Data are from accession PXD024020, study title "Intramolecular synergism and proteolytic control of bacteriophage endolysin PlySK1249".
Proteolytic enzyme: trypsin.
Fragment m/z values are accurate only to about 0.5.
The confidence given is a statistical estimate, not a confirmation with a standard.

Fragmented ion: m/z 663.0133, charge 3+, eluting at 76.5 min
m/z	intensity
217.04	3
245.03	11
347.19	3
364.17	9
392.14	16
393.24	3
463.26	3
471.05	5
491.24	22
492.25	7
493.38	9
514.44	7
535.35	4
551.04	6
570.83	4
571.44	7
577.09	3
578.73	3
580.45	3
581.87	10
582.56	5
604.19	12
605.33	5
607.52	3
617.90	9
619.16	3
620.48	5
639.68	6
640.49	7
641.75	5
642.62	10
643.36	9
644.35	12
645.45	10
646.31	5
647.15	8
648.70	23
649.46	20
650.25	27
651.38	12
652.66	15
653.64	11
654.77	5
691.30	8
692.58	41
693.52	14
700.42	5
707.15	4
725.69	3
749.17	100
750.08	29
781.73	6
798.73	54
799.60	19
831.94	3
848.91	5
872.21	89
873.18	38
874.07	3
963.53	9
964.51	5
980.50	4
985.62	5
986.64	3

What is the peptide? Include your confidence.
DEFVISGVISQMAHIQGR 90%

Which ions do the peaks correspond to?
{"217.04": "a2", "245.03": "b2", "364.17": "a3", "392.14": "b3", "393.24": "b3 13C", "491.24": "b4", "492.25": "b4 13C", "514.44": "y9++", "570.83": "y10++", "581.87": "y16+++", "604.19": "b5", "605.33": "b5 13C", "620.48": "y11++", "648.70": "y12++", "691.30": "b6", "692.58": "y13++", "749.17": "y14++", "798.73": "y15++", "872.21": "y16++"}

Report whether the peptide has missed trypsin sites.
Missed sites: 0.